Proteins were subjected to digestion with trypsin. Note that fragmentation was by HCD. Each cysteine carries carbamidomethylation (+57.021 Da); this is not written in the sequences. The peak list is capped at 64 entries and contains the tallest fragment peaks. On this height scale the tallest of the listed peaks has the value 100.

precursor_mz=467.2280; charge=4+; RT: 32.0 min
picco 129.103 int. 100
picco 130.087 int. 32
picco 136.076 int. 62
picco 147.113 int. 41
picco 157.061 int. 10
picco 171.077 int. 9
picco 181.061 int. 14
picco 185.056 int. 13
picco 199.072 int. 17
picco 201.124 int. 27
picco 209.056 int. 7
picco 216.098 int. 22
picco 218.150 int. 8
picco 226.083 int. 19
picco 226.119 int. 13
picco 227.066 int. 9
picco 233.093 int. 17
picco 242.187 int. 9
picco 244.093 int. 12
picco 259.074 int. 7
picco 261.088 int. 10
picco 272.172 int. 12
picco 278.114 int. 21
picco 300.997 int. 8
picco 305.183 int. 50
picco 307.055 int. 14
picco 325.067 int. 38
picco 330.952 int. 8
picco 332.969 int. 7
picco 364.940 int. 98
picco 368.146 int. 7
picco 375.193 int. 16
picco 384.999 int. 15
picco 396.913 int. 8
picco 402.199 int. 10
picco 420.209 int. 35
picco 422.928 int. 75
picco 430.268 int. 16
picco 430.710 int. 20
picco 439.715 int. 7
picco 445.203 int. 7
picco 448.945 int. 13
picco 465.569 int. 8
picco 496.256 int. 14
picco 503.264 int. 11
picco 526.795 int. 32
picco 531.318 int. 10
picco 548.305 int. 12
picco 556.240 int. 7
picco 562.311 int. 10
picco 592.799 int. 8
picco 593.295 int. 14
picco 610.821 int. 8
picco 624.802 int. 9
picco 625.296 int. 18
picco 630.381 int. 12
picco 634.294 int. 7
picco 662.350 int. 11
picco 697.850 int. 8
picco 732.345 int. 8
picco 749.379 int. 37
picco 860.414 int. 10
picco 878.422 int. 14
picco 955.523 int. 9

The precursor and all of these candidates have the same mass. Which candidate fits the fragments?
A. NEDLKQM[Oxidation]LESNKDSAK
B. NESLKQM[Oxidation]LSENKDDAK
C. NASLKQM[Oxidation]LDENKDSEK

A - NEDLKQM[Oxidation]LESNKDSAK. Matching the b and y ions to the spectrum gives 15 for A, 3 for B and 1 for C.

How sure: confident
Interpreted peaks:
147.113 → y1 +K
218.150 → y2 +A
305.183 → y3 +S
420.209 → y4 +D
548.305 → y5 +K
662.350 → y6 +N
749.379 → y7 +S
375.193 → y7++
878.422 → y8 +E
439.715 → y8++
496.256 → y9++ +L
697.850 → y12++ +KQM[Oxidation]
465.569 → y12+++
503.264 → y13+++ +L
244.093 → b2 +NE
129.103 → y1-H2O
130.087 → y1-NH3
201.124 → y2-NH3
402.199 → y4-H2O
860.414 → y8-H2O
430.710 → y8-H2O++
624.802 → y11-H2O++
625.296 → y11-NH3++
226.083 → b2-H2O
227.066 → b2-NH3
216.098 → a2
445.203 → int. SNKD